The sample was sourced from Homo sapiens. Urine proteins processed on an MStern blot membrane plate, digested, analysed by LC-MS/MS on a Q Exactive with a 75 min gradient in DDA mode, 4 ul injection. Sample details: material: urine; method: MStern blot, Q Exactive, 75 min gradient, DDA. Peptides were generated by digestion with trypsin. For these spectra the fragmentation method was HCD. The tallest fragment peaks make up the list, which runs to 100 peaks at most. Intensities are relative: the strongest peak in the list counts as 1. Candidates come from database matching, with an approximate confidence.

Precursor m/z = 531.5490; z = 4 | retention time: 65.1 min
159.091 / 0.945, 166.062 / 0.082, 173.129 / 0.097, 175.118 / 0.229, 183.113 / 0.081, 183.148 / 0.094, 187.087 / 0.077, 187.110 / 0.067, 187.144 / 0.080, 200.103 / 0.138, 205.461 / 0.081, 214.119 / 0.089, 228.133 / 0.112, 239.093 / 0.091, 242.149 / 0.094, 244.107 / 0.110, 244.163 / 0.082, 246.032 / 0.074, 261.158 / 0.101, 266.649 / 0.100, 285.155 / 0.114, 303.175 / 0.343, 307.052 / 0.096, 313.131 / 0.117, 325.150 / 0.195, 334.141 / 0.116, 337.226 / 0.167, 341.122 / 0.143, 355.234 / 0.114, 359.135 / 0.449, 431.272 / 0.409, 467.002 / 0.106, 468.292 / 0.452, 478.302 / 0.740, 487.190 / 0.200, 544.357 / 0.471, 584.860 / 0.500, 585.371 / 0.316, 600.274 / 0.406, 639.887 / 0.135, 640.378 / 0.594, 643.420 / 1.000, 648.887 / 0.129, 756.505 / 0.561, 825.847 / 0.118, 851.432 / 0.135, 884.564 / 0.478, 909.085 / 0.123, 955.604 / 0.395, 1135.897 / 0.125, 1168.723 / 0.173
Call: DGWQLQVQGGVAQLVIKGAR
Match probability: 0.99
Molecular formula: C94H155N29O27; Precursor mass error: +1.0 ppm; Share of listed intensity explained: 72%; Backbone bonds with an ion: 13 of 19; Protein: Secreted and transmembrane protein 1 (SECTM1, Q8WVN6); Residues: 89-108; Measured neutral mass: 2122.167 Da; Residues the ladder does not order: D1-W3, Q6-V7, G9-V11, G18-A19
What each peak is: 159.09 (immonium W), 175.12 (y1), 200.10 (AQ internal), 214.12 (GGV internal), 228.13 (QV internal), 242.15 (QL internal), 244.11 (GW internal), 285.16 (VQG internal), 303.18 (y3), 341.12 (b3-H2O), 359.14 (b3), 431.27 (y4), 478.30 (y9(2+)), 487.19 (b4), 544.36 (y5), 584.86 (y12(2+)), 600.27 (b5), 640.38 (y13-NH3(2+)), 643.42 (y6), 648.89 (y13(2+)), 756.51 (y7), 884.56 (y8), 955.60 (y9), 1168.72 (y12)